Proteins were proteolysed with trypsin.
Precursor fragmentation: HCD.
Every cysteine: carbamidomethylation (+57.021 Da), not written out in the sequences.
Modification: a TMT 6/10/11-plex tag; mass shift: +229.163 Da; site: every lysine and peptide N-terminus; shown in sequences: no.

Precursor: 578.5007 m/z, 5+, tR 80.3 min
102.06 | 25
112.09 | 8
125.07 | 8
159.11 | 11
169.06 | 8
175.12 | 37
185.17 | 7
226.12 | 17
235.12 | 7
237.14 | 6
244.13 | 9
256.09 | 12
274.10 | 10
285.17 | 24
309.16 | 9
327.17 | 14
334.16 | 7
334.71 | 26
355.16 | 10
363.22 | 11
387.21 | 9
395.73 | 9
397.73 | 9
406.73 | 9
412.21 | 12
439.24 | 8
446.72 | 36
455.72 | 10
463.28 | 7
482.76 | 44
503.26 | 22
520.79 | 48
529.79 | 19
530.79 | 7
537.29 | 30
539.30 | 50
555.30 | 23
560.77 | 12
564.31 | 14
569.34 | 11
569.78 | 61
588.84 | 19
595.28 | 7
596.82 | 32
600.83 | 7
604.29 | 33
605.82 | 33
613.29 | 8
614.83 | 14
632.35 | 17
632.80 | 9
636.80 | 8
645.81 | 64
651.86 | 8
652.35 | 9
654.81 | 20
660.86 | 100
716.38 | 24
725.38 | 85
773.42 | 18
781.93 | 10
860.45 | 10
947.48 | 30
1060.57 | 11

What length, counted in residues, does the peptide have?
24 residues.

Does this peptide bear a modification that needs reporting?
Yes, modified as follows: phosphorylation on S3.

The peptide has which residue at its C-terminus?
Arginine (R)

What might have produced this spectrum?
RNS[+79.9663]VGSLDSTIEGSVISSPRPHQR
Certainty: 99%

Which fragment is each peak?
175.12	y1
537.29	y4
395.73	y6 2+
439.24	y7 2+
482.76	y8 2+
539.30	y9 2+
588.84	y10 2+
632.35	y11 2+
660.86	y12 2+
725.38	y13 2+
781.93	y14 2+
555.30	y15 3+
334.16	b3 2+
412.21	b5 2+
455.72	b6 2+
569.78	b8 2+
613.29	b9 2+
773.42	y6-NH3
387.21	y6-NH3 2+
860.45	y7-NH3
947.48	y8-NH3
1060.57	y9-NH3
530.79	y9-NH3 2+
651.86	y12-H2O 2+
652.35	y12-NH3 2+
716.38	y13-H2O 2+
569.34	b3-H3PO4
285.17	b3-H3PO4 2+
334.71	b4-H3PO4 2+
363.22	b5-H3PO4 2+
406.73	b6-H3PO4 2+
446.72	b6-H2O 2+
463.28	b7-H3PO4 2+
503.26	b7-H2O 2+
520.79	b8-H3PO4 2+
560.77	b8-H2O 2+
564.31	b9-H3PO4 2+
604.29	b9-H2O 2+
614.83	b10-H3PO4 2+
654.81	b10-H2O 2+
226.12	int VGS-H2O
235.12	int PH
244.13	int VGS
256.09	int EGS-H2O
274.10	int EGS
102.06	immonium E
112.09	immonium R-NH3